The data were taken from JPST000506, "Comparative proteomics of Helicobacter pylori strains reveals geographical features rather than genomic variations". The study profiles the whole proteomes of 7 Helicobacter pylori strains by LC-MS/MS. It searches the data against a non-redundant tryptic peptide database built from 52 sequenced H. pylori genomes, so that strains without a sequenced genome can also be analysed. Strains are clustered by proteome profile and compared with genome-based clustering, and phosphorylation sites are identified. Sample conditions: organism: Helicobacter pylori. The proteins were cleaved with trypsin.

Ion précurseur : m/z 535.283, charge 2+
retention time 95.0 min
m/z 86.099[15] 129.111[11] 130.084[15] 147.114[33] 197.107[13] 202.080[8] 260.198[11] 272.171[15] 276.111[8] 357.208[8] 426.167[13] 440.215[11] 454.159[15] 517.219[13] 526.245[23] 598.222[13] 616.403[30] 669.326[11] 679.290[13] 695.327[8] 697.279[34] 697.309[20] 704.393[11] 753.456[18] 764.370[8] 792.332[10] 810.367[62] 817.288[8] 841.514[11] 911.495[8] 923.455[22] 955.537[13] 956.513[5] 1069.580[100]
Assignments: 147.114 y1, 260.198 y2, 616.403 y6, 753.456 y7, 955.537 y9, 454.159 b4, 598.222 b6, 697.279 b7, 810.367 b8, 923.455 b9, 130.084 y1-NH3, 679.290 b7-H2O, 202.080 a2, 86.099 Imm-L/I
Ranked matches: {"[Carbamidomethyl]-GDSHSGVIIK": "70%", "GD[Carbamidomethyl]SHSGVIIK": "10%"}
Same sequence; the site is what is uncertain.
Neutral mass: 1068.551 Da